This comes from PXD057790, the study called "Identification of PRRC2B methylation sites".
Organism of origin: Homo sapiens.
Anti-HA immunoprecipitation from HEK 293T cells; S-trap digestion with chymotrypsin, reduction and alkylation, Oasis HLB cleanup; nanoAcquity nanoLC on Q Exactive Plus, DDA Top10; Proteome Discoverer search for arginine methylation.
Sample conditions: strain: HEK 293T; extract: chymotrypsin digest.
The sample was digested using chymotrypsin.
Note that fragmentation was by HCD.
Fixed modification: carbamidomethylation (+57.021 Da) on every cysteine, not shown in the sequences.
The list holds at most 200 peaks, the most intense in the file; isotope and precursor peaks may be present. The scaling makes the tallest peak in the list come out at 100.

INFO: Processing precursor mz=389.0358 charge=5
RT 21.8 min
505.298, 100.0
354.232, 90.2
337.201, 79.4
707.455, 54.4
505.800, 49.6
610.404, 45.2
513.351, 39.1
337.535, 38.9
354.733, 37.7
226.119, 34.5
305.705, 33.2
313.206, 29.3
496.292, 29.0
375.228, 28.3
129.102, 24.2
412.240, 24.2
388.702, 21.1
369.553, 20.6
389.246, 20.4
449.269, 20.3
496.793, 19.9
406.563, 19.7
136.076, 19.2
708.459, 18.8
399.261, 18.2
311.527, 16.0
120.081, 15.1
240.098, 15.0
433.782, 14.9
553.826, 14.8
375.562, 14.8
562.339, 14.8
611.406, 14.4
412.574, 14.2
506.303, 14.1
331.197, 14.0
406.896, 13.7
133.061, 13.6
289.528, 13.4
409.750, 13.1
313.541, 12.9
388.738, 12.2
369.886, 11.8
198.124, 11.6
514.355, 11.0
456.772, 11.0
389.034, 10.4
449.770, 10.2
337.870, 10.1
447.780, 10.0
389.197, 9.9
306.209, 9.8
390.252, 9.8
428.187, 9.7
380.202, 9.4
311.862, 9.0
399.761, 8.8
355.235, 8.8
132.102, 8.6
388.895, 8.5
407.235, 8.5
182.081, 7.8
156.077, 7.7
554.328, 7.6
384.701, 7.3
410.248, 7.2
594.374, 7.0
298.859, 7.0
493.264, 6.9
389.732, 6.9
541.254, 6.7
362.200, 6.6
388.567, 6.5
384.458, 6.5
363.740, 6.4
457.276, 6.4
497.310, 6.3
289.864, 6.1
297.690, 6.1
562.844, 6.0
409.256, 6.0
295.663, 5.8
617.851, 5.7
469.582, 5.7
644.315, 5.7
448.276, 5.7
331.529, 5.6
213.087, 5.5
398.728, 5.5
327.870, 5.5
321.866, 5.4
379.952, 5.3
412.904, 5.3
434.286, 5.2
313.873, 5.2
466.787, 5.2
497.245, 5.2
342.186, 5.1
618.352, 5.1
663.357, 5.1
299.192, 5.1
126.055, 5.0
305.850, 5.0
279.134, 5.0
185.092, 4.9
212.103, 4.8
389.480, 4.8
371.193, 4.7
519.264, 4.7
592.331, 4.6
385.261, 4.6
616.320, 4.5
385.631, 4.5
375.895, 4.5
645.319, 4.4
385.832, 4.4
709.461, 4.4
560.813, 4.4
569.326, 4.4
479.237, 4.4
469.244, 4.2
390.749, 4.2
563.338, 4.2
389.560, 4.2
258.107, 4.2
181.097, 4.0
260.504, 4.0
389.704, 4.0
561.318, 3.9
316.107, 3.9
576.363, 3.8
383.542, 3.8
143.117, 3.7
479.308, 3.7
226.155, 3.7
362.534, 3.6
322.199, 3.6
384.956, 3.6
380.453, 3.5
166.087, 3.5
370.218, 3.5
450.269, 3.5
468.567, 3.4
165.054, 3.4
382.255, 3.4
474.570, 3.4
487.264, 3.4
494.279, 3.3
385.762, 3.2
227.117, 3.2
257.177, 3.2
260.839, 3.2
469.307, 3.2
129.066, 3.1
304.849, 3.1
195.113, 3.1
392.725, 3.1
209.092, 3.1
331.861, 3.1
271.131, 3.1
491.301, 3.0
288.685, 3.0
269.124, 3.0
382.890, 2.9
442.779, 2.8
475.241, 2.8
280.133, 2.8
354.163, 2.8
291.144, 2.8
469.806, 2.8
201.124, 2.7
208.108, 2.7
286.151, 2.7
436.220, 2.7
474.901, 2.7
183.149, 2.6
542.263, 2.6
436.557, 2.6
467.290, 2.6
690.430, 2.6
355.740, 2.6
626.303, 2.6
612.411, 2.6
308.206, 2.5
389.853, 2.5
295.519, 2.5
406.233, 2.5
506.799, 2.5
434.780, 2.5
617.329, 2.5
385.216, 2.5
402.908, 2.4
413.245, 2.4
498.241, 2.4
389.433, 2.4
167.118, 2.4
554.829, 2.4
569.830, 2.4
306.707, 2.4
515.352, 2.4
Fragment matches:
132.10  y1
167.12  internal PP-CO
185.09  internal PD-CO
195.11  internal PP
198.12  internal PQ-CO
213.09  internal PD
226.12  internal PQ
227.12  b2-NH3
257.18  y4 2+
298.86  b8 3+
299.19  b8 3+ iso1
305.71  y5 2+
306.21  y5 2+ iso1
311.53  y8 3+
311.86  y8 3+ iso1
337.20  b9 3+
337.54  b9 3+ iso1
337.87  b9 3+ iso2
354.23  y6 2+
354.73  y6 2+ iso1
355.24  y6 2+ iso2
355.74  y6 2+ iso3
363.74  b6 2+
369.55  b10 3+
369.89  b10 3+ iso1
370.22  b10 3+ iso2
382.26  internal PRK
385.63  precursor-NH3 5+
385.83  precursor-NH3 5+ iso1
389.03  precursor 5+
399.26  b7 2+
399.76  b7 2+ iso1
409.75  y7-NH3 2+
410.25  y7-NH3 2+ iso1
412.24  b11 3+
412.57  b11 3+ iso1
412.90  b11 3+ iso2
466.79  y8 2+
467.29  y8 2+ iso1
479.31  internal PPRK
496.29  b9-H2O 2+
496.79  b9-H2O 2+ iso1
505.30  b9 2+
505.80  b9 2+ iso1
506.30  b9 2+ iso2
513.35  y4
514.36  y4 iso1
553.83  b10 2+
554.33  b10 2+ iso1
554.83  b10 2+ iso2
576.36  internal PPPRK
610.40  y5
611.41  y5 iso1
612.41  y5 iso2
617.85  b11 2+
618.35  b11 2+ iso1
690.43  y6-NH3
707.46  y6
708.46  y6 iso1
709.46  y6 iso2
Candidate peptides:
1) SRVVRKAPDPQPPPRKL, probability 99%
PTMs: none | Monoisotopic mass: 1940.1432 Da | Mass error: -0.3 ppm | Share of listed intensity explained: 54% | Bond coverage: 9 of 16 | Protein's organism: Homo sapiens | Precursor neutral mass: 1940.143 Da | Termini: one end was not made by the enzyme